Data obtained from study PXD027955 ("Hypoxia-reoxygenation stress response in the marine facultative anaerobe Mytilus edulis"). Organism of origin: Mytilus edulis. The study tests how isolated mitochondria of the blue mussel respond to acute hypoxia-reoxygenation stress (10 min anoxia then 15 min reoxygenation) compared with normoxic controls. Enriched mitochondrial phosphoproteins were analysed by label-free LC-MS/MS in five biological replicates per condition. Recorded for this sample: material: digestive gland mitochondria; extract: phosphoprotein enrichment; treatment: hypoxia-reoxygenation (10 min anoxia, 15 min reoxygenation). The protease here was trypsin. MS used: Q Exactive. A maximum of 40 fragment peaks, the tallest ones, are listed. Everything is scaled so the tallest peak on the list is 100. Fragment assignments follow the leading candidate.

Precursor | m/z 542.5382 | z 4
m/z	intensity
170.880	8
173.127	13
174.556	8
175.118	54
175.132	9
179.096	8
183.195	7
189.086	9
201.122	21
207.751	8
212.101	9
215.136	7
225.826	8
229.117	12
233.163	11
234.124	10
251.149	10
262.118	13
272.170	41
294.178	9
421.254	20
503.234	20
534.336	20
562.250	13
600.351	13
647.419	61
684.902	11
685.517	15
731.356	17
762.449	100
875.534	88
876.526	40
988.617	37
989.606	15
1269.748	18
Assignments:
- y6, 762.45
- y7, 875.53
- y5, 647.42
- y1, 175.12
- y8, 988.62
- b2, 201.12
- y4, 534.34
- y3, 421.25
- a2, 173.13
- internal LD, 229.12
- y12^2, 684.90
- internal HL, 251.15
Likeliest peptide: LSEM[+15.9949]GQHVGSHLLDLLFVR (very high, 99%)
Chemical formula: C96H155N27O28S
Theoretical neutral mass: 2166.1256 Da
Mass error: -0.9 ppm
Backbone bonds with an ion: 9 of 18
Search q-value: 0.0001
Measured neutral mass: 2166.124 Da
Order taken from the database: L1-S2, E3-H7, V8-H11, F17-V18